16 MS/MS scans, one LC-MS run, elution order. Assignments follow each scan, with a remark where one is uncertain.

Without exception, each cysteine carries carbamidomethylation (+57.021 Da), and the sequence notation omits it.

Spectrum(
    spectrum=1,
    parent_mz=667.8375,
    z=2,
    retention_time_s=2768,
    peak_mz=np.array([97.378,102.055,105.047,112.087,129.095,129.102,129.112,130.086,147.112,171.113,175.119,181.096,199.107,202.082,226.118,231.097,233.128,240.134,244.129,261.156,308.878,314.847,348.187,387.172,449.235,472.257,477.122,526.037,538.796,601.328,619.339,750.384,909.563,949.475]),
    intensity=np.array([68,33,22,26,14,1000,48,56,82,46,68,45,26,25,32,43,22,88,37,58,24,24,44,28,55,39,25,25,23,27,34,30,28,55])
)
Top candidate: EEKPTMGLTSNK 99%
Molecular formula: C55H95N15O21S
Theoretical neutral mass: 1333.6548 Da
Precursor mass error: +4.3 ppm
Share of listed intensity explained: 67%
Precursor neutral mass: 1333.660 Da
Order not shown by the fragments: K3-T5
Marked peaks: 102.055 [a1], 129.102 [y1-H2O], 130.086 [y1-NH3], 147.112 [y1], 231.097 [a2], 244.129 [y2-NH3], 261.156 [y2], 348.187 [y3], 387.172 [b7^2+], 449.235 [y4], 538.796 [y10^2+], 601.328 [y6-H2O], 619.339 [y6], 750.384 [y7]

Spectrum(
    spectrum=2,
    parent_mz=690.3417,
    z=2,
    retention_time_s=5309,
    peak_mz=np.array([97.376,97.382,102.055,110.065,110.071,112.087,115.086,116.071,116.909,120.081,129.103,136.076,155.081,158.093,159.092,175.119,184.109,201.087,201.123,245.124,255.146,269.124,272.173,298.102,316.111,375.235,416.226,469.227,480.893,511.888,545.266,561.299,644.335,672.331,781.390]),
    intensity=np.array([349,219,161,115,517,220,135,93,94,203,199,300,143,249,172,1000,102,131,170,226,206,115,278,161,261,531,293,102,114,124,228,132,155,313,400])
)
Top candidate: SGGPNSVHVEGSPR 90%
Molecular formula: C56H90N20O21
Theoretical neutral mass: 1378.6589 Da
Precursor mass error: +7.2 ppm
Share of listed intensity explained: 48%
Precursor neutral mass: 1378.669 Da
Order not shown by the fragments: S1-V7, G11-S12
Marked peaks: 102.055 [Imm-E], 110.071 [Imm-H], 112.087 [Imm-R-NH3], 155.081 [internal-GP], 158.093 [y1-NH3], 175.119 [y1], 255.146 [y2-NH3], 269.124 [internal-GPN], 272.173 [y2], 416.226 [y4], 545.266 [y5], 644.335 [y6], 781.390 [y7]

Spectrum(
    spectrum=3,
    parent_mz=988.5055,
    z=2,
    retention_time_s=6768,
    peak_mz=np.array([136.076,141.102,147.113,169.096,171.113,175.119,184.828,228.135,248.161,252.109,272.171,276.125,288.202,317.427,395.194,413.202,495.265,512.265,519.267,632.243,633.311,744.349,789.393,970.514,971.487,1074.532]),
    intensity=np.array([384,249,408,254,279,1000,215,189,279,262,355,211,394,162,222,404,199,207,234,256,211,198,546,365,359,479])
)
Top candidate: PAVGGHNVGGLDIPSLDETK 90%
Molecular formula: C85H138N24O30
Theoretical neutral mass: 1975.0011 Da
Precursor mass error: -2.3 ppm
Share of listed intensity explained: 42%
Precursor neutral mass: 1974.996 Da
Order not shown by the fragments: P1-A2, V3-H6, V8-G9, G10-D12, I13-E18
Marked peaks: 141.102 [a2], 147.113 [y1], 169.096 [b2], 228.135 [internal-AVG], 248.161 [y2], 252.109 [internal-GGH], 413.202 [internal-DIPS], 519.267 [b6], 633.311 [b7], 789.393 [b9], 1074.532 [b12]

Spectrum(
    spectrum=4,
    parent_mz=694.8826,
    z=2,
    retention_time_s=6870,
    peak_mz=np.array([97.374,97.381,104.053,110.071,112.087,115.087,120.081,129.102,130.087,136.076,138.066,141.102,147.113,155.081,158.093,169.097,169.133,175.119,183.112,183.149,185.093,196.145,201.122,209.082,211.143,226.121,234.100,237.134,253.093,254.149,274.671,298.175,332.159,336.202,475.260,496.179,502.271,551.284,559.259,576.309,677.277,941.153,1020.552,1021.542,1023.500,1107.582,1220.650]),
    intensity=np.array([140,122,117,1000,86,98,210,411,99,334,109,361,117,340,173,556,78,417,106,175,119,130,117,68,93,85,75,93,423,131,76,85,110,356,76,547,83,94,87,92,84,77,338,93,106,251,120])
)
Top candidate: APISPAYLTSAAAR 85%
Molecular formula: C62H101N17O19
Theoretical neutral mass: 1387.7460 Da
Precursor mass error: +3.4 ppm
Share of listed intensity explained: 34%
Precursor neutral mass: 1387.751 Da
Order not shown by the fragments: A1-P2, P5-L8, S10-A13
Marked peaks: 112.087 [Imm-R-NH3], 136.076 [Imm-Y], 141.102 [a2], 158.093 [y1-NH3], 169.097 [b2], 175.119 [y1], 298.175 [internal-PIS], 332.159 [internal-PAY], 475.260 [y5], 502.271 [y10-NH3^2+], 576.309 [y6], 1020.552 [y10], 1107.582 [y11], 1220.650 [y12]

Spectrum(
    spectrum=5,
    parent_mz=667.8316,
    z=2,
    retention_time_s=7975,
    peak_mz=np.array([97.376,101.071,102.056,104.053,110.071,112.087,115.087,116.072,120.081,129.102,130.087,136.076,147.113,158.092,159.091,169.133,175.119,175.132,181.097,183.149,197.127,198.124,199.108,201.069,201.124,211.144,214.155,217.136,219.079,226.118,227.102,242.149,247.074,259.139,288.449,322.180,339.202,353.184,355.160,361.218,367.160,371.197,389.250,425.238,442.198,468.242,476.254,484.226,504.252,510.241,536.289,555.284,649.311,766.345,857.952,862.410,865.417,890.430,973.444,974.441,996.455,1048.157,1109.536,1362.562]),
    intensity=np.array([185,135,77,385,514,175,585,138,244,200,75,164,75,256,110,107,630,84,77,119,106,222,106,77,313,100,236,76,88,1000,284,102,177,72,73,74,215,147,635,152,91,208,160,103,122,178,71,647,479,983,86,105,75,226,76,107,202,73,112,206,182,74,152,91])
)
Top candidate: PQLMVFDASGNR 99%
Molecular formula: C57H91N17O18S
Theoretical neutral mass: 1333.6449 Da
Precursor mass error: +2.8 ppm
Share of listed intensity explained: 34%
Precursor neutral mass: 1333.649 Da
Order not shown by the fragments: P1-Q2, F6-D7, A8-N11
Marked peaks: 101.071 [Imm-Q], 104.053 [Imm-M], 112.087 [Imm-R-NH3], 120.081 [Imm-F], 158.092 [y1-NH3], 175.119 [y1], 198.124 [a2], 226.118 [b2], 339.202 [b3], 504.252 [y5], 766.345 [y7], 865.417 [y8], 996.455 [y9], 1109.536 [y10]

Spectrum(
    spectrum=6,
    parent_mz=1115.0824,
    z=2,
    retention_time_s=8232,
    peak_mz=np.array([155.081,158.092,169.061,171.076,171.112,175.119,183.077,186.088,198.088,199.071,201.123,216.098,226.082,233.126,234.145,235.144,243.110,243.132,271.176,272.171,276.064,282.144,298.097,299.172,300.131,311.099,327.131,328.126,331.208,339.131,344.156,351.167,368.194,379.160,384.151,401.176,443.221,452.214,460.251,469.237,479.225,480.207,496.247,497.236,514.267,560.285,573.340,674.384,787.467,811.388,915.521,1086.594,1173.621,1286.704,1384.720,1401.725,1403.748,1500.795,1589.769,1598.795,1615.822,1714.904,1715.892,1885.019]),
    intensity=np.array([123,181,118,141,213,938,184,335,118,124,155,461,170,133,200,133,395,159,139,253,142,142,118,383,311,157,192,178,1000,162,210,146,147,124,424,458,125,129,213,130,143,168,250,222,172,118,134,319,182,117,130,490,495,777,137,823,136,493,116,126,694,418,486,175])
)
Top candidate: TNQGLVDVDLSGNQITLEGVR at M+1 99%
Molecular formula: C93H158N28O35
Theoretical neutral mass: 2227.1444 Da
Share of listed intensity explained: 74%
Precursor neutral mass: 2228.150 Da (M+1 peak)
Order not shown by the fragments: T1-N2, G12-N13, G19-V20
Marked peaks: 158.092 [y1-NH3], 171.112 [internal-GL], 175.119 [y1], 186.088 [internal-QG], 198.088 [b2-H2O], 199.071 [b2-NH3], 201.123 [internal-LS], 216.098 [b2], 243.110 [internal-NQ], 243.132 [internal-LE], 299.172 [internal-QGL], 300.131 [internal-NQG], 327.131 [b3-NH3], 331.208 [y3], 344.156 [b3], 384.151 [b4-NH3], 401.176 [b4], 443.221 [y4-NH3], 460.251 [y4], 496.247 [b5-H2O], 497.236 [b5-NH3], 514.267 [b5], 573.340 [y5], 674.384 [y6], 787.467 [y7], 915.521 [y8], 1086.594 [y10], 1173.621 [y11], 1286.704 [y12], 1384.720 [y13-NH3], 1401.725 [y13], 1500.795 [y14], 1598.795 [y15-NH3], 1615.822 [y15], 1714.904 [y16], 1885.019 [y18]

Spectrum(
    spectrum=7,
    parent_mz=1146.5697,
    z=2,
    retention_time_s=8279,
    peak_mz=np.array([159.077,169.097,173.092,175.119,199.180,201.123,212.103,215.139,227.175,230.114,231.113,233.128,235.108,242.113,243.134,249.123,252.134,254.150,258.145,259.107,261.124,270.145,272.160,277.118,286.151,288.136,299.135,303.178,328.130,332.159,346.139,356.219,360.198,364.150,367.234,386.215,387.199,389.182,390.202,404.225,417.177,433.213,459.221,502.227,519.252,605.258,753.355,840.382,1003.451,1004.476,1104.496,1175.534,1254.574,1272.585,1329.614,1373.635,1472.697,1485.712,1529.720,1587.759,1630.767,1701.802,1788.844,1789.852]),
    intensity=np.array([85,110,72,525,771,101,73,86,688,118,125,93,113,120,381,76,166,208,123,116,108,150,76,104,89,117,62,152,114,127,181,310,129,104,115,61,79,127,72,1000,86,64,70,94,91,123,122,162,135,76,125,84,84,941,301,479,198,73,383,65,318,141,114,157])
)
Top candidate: LLEFSATGVTPATYSSFDTQR at M+1 99%
Molecular formula: C102H155N25O35
Theoretical neutral mass: 2290.1117 Da
Share of listed intensity explained: 80%
Precursor neutral mass: 2291.125 Da (M+1 peak)
Order not shown by the fragments: S16-F17
Marked peaks: 159.077 [internal-SA], 169.097 [internal-PA], 173.092 [internal-AT], 175.119 [y1], 199.180 [a2], 201.123 [internal-VT], 212.103 [internal-TQ-H2O], 215.139 [internal-LE-CO], 227.175 [b2], 230.114 [internal-TQ], 235.108 [internal-FS], 243.134 [internal-LE], 249.123 [internal-EF-CO], 252.134 [internal-TPA-H2O], 258.145 [internal-TGV], 259.107 [internal-EF-H2O], 270.145 [internal-TPA], 277.118 [internal-EF], 286.151 [y2-NH3], 303.178 [y2], 346.139 [internal-EFS-H2O], 356.219 [b3], 364.150 [internal-EFS], 386.215 [y3-H2O], 387.199 [y3-NH3], 390.202 [internal-LEF], 404.225 [y3], 502.227 [y4-NH3], 519.252 [y4], 753.355 [y6], 840.382 [y7], 1003.451 [y8], 1104.496 [y9], 1175.534 [y10], 1254.574 [y11-H2O], 1272.585 [y11], 1373.635 [y12], 1472.697 [y13], 1529.720 [y14], 1630.767 [y15], 1701.802 [y16], 1788.844 [y17], 1789.852 [y17 isotope]

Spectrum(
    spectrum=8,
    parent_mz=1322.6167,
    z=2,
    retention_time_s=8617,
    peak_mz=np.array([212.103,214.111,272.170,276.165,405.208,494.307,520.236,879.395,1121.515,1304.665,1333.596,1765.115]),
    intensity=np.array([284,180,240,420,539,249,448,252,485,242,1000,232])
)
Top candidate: GLETEGAGGPGGVEVPDLELMDDETR at M+1 60%
Precursor neutral mass: 2643.219 Da (M+1 peak)
Marked peaks: 212.103 [internal-GGP], 276.165 [y2], 405.208 [y3], 520.236 [y4], 879.395 [y7], 1121.515 [y9], 1333.596 [y11]

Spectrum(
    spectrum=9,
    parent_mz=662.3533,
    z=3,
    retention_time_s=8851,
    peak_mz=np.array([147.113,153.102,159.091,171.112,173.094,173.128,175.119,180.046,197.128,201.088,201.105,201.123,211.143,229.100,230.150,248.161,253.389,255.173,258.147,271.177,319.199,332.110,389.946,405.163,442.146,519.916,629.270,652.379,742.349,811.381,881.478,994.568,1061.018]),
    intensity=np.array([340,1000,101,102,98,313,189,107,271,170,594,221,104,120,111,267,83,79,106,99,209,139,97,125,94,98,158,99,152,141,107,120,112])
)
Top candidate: PMTQGIRPLDLLTDDATK 85%
Molecular formula: C85H145N23O29S
Theoretical neutral mass: 1984.0299 Da
Precursor mass error: +4.1 ppm
Share of listed intensity explained: 33%
Precursor neutral mass: 1984.038 Da
Order not shown by the fragments: P1-M2, T3-P8, D10-D15
Marked peaks: 147.113 [y1], 201.105 [a2], 229.100 [b2], 230.150 [y2-H2O], 248.161 [y2], 319.199 [y3], 332.110 [internal-TDD], 881.478 [b8], 994.568 [b9]

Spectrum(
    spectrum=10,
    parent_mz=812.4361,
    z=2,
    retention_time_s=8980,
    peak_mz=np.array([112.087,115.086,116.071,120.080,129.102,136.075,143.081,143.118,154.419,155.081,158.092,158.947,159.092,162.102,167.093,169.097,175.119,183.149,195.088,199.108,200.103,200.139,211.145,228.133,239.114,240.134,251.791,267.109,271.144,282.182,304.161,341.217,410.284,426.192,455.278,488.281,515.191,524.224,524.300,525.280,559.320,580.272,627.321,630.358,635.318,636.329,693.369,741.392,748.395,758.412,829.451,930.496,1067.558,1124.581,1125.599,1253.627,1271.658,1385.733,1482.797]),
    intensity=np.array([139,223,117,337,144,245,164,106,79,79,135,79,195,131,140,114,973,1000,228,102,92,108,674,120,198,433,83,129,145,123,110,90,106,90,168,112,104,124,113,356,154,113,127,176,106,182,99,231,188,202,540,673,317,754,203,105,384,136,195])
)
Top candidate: AAPLFGHTAQAAAIER 99%
Molecular formula: C72H114N22O21
Theoretical neutral mass: 1622.8529 Da
Precursor mass error: +2.9 ppm
Share of listed intensity explained: 72%
Precursor neutral mass: 1622.858 Da
Order not shown by the fragments: A13-I14
Marked peaks: 112.087 [Imm-R-NH3], 115.086 [a2], 120.080 [Imm-F], 143.081 [b2], 158.092 [y1-NH3], 167.093 [internal-GH-CO], 169.097 [internal-AP], 175.119 [y1], 183.149 [internal-PL-CO], 195.088 [internal-GH], 200.103 [internal-AQ], 211.145 [internal-PL], 239.114 [internal-HT], 240.134 [b3], 282.182 [internal-APL], 304.161 [y2], 488.281 [y4], 525.280 [y10-H2O^2+], 559.320 [y5], 627.321 [y12-H2O^2+], 630.358 [y6], 636.329 [y12^2+], 741.392 [y14^2+], 758.412 [y7], 829.451 [y8], 930.496 [y9], 1067.558 [y10], 1124.581 [y11], 1253.627 [y12-H2O], 1271.658 [y12]

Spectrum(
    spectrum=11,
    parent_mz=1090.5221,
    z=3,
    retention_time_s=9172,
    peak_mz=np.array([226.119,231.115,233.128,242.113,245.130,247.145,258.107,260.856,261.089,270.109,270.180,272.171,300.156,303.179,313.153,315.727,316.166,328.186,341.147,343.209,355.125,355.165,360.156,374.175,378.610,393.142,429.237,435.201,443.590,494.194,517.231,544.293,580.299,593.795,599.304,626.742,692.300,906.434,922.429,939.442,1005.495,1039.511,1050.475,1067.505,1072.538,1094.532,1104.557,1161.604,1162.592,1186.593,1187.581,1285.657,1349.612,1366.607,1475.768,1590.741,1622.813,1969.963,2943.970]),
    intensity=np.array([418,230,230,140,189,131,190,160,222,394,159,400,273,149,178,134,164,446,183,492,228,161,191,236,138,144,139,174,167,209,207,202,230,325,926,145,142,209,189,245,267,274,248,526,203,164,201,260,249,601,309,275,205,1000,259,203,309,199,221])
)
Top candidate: GVLATTGHSTNFVMELMIPSDQPQDHWTR at M+1 90%
Molecular formula: C142H218N40O45S2
Theoretical neutral mass: 3267.5441 Da
Share of listed intensity explained: 37%
Precursor neutral mass: 3268.544 Da (M+1 peak)
Order not shown by the fragments: G1-L3, A4-N11, M14-I18, P19-D21, P23-D25, H26-R29
Marked peaks: 270.180 [b3], 300.156 [y4^2+], 341.147 [internal-DQP], 360.156 [internal-VME], 374.175 [internal-MEL], 593.795 [b12^2+], 599.304 [y4], 922.429 [y7-NH3], 939.442 [y7], 1039.511 [b11], 1050.475 [y8-NH3], 1067.505 [y8], 1186.593 [b12], 1285.657 [b13], 1366.607 [y11]

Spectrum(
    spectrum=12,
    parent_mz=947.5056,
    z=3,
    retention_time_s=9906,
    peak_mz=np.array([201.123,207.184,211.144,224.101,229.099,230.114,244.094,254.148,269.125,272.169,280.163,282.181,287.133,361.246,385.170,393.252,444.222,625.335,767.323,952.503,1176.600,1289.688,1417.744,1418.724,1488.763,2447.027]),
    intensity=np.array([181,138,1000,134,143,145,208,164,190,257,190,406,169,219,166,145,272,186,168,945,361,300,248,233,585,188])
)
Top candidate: PLAQSLGLTQDEVAGALSHPMVHELAR 90%
Molecular formula: C123H202N36O39S
Theoretical neutral mass: 2839.4651 Da
Precursor mass error: +10.5 ppm
Share of listed intensity explained: 69%
Precursor neutral mass: 2839.495 Da
Order not shown by the fragments: P1-L2, Q4-V13, G15-A16, S18-H19, P20-V22, H23-R27
Marked peaks: 201.123 [internal-SL], 211.144 [b2], 229.099 [internal-PM], 230.114 [internal-TQ], 244.094 [internal-QD], 269.125 [internal-AQS-H2O], 282.181 [b3], 287.133 [internal-AQS], 625.335 [y5], 952.503 [y8], 1176.600 [y10], 1289.688 [y11], 1417.744 [y13], 1488.763 [y14]

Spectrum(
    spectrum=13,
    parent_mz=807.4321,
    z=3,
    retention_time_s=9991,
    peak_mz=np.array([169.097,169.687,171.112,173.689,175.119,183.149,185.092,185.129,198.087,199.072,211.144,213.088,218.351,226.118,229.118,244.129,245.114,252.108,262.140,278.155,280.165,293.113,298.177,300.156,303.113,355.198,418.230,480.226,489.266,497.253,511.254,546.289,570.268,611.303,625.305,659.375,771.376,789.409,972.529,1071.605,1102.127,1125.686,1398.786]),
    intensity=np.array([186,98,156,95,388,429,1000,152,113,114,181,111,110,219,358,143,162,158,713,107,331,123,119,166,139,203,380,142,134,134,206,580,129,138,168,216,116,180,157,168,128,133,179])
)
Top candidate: SPLGCAALGGHVEVVEALLGAGVDK at M+1 99%
Molecular formula: C105H175N29O34S
Theoretical neutral mass: 2418.2577 Da
Share of listed intensity explained: 72%
Precursor neutral mass: 2419.274 Da (M+1 peak)
Order not shown by the fragments: S1-P2, C5-H11, V12-E13, E16-L18, G22-V23, D24-K25
Marked peaks: 171.112 [internal-LG], 183.149 [internal-PL-CO], 185.092 [b2], 185.129 [internal-AL], 211.144 [internal-PL], 229.118 [internal-VE], 244.129 [y2-H2O], 245.114 [y2-NH3], 252.108 [internal-GGH], 262.140 [y2], 280.165 [b3-H2O], 298.177 [b3], 300.156 [internal-VEA], 303.113 [internal-CAA], 355.198 [b4], 418.230 [y4], 489.266 [y5], 511.254 [b11^2+], 546.289 [y6], 570.268 [internal-PLGCAA], 625.305 [b13^2+], 659.375 [y7], 972.529 [y10], 1071.605 [y11], 1398.786 [y14]

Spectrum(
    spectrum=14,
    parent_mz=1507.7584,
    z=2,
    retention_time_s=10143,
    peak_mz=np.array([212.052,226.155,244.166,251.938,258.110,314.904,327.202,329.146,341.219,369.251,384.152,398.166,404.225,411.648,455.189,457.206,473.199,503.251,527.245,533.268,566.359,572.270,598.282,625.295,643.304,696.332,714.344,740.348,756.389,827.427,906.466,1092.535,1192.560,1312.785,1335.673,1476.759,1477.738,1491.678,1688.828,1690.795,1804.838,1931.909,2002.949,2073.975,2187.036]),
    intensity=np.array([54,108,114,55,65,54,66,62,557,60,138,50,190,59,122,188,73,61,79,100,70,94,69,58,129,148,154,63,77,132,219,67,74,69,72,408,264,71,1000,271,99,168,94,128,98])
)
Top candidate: AGSADAVAALLAAGADPDAAAAGGATPLYEAASR at M+1 90%
Molecular formula: C128H205N37O47
Theoretical neutral mass: 3012.4789 Da
Share of listed intensity explained: 57%
Precursor neutral mass: 3013.502 Da (M+1 peak)
Order not shown by the fragments: A1-A6, G14-D16, P17-D18, A19-T26, P27-L28, A31-R34
Marked peaks: 258.110 [internal-ADA], 329.146 [internal-DAAA], 369.251 [internal-AALL], 384.152 [b5-H2O], 404.225 [y4], 455.189 [b6-H2O], 473.199 [b6], 503.251 [internal-PLYE], 533.268 [y5], 572.270 [b7], 625.295 [b8-H2O], 643.304 [b8], 696.332 [y6], 714.344 [b9], 827.427 [b10], 906.466 [y8], 1476.759 [y16], 1688.828 [y18], 1931.909 [y21], 2002.949 [y22], 2073.975 [y23]

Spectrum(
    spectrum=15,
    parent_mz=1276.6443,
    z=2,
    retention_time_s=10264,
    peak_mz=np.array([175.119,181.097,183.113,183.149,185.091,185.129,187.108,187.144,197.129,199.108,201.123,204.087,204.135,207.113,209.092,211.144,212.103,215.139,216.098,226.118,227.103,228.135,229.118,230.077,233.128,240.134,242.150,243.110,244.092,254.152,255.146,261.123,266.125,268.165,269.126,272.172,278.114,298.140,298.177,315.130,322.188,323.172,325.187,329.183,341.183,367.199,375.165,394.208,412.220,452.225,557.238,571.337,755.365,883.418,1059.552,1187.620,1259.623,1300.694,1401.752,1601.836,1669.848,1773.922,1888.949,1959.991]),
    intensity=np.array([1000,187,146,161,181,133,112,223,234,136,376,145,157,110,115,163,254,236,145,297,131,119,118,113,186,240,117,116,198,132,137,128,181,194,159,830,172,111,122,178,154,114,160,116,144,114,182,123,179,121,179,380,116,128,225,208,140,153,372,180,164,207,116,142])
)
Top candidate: SLGTAYADGDTVTLQSTQATPWLR 90%
Molecular formula: C111H174N30O39
Theoretical neutral mass: 2551.2554 Da
Precursor mass error: +7.3 ppm
Share of listed intensity explained: 34%
Precursor neutral mass: 2551.274 Da
Order not shown by the fragments: S1-L2, G3-Y6, G9-V12, S16-T20, P21-L23
Marked peaks: 175.119 [y1], 183.113 [b2-H2O], 201.123 [b2], 240.134 [b3-H2O], 244.092 [internal-ADG], 329.183 [internal-LQS], 341.183 [b4-H2O], 412.220 [b5-H2O], 571.337 [y4], 1059.552 [y9], 1187.620 [y10], 1300.694 [y11], 1401.752 [y12], 1773.922 [y16], 1888.949 [y17], 1959.991 [y18]

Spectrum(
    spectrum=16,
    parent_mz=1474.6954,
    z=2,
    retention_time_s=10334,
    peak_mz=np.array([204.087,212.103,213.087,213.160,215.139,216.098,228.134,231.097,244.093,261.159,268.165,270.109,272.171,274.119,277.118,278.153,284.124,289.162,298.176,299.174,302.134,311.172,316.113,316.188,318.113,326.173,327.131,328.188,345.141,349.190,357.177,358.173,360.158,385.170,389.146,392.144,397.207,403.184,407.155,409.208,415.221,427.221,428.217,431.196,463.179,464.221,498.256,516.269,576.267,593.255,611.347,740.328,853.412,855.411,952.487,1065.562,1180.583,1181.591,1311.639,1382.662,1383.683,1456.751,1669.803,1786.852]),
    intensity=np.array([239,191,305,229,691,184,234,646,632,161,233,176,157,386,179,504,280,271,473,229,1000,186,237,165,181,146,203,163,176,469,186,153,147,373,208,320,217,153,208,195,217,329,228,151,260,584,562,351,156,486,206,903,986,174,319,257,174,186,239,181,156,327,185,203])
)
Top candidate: TLTEALNEYNETN(+0.98)AAMDLVLFEDAMK at M+1 45%; else TLTEALNEYNETNAAMDLVLFEDAMK at M+2 25%; else TLTEALN(+0.98)EYNETNAAMDLVLFEDAMK at M+1 10%; else TLTEALNEYN(+0.98)ETNAAMDLVLFEDAMK at M+1 10%
The 1 Da shift has two readings: isotope or deamidation.
Precursor neutral mass: 2947.376 Da (M+1 peak)
Marked peaks, taking the likeliest candidate: 213.087 [internal-TE-H2O], 213.160 [internal-LV], 215.139 [b2], 216.098 [internal-NE-CO], 228.134 [internal-LN], 231.097 [internal-TE], 244.093 [internal-NE], 261.159 [internal-LF], 274.119 [internal-AAM], 277.118 [internal-FE], 278.153 [y2], 284.124 [internal-TEA-H2O], 298.176 [b3-H2O], 302.134 [internal-TEA], 316.113 [internal-EDA], 316.188 [b3], 318.113 [internal-AMD], 327.131 [internal-NET-H2O], 328.188 [internal-DLV], 345.141 [internal-NET], 349.190 [y3], 357.177 [internal-LNE], 360.158 [internal-MDL], 389.146 [internal-N(+0.98)AAM], 392.144 [internal-FED], 407.155 [internal-NEY], 415.221 [internal-LTEA], 427.221 [b4-H2O], 428.217 [internal-EALN], 431.196 [internal-AMDL], 463.179 [internal-FEDA], 464.221 [y4], 498.256 [b5-H2O], 516.269 [b5], 593.255 [y5], 611.347 [b6-H2O], 740.328 [y6], 853.412 [y7], 855.411 [b8-NH3], 952.487 [y8], 1065.562 [y9], 1180.583 [y10], 1181.591 [y10 isotope], 1311.639 [y11], 1382.662 [y12], 1669.803 [y15]

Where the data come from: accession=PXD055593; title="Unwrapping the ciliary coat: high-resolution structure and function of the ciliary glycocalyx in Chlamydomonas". The sample material stems from Chlamydomonas reinhardtii. The sample: strain: M32; genotype: wild type; material: isolated cilia. Protease used: trypsin. Run on Q Exactive HF, fragmented with HCD.